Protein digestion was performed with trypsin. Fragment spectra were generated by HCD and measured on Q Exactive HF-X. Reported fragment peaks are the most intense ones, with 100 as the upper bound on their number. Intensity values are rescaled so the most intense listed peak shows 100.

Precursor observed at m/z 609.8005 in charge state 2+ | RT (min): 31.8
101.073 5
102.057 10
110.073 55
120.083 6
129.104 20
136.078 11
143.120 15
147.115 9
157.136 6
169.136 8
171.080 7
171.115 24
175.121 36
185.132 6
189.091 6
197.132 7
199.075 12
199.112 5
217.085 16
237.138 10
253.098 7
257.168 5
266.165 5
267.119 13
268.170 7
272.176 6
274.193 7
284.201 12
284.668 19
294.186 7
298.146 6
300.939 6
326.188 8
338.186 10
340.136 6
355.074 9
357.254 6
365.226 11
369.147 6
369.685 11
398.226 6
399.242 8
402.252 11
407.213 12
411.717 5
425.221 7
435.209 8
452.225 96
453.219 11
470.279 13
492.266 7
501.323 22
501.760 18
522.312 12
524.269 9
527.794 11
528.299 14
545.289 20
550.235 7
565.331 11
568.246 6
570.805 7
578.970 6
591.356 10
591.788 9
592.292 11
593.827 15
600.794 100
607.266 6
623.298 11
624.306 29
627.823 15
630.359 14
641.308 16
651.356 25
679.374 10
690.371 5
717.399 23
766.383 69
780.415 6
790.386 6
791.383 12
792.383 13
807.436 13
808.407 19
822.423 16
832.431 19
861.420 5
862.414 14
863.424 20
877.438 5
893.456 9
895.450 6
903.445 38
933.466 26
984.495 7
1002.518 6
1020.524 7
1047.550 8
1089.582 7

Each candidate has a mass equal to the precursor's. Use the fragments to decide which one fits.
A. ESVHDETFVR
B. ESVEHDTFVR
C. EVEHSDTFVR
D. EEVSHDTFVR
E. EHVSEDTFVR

Answer: A
Matched b and y fragment ions: 11 for A, 8 for B, 4 for C, 4 for D and 4 for E.

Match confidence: high, 99%
Peak labels:
a1	102.06
imm(H)	110.07
imm(F)	120.08
y1	175.12
a2	189.09
b2-H2O	199.08
b2	217.09
y2-NH3	257.17
y2	274.19
b3-H2O	298.15
a4	425.22
b4-H2O	435.21
y7²⁺	452.23
b4	453.22
y8²⁺	501.76
y4	522.31
b5-H2O	550.24
b5	568.25
parent-H2O²⁺	600.79
y5	651.36
y6	766.38
y7	903.45
y8-H2O	984.50
y8	1002.52